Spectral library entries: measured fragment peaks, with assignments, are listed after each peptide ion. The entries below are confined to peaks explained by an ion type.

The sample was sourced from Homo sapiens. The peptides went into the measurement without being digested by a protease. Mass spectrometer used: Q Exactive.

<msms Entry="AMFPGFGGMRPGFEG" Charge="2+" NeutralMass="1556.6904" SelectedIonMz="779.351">
<moz>120.081 175.090 203.085 302.150 506.226 850.390 907.410 1054.479 1111.500 1208.550 1355.632</moz>
<height>576 140 169 60 95 168 481 269 483 999 59</height>
<ann>"imm(F)" "a2" "b2" "internal-FPG" "y5" "y8" "y9" "y10" "y11" "y12" "y13"</ann>
</msms>
Match probability: 99%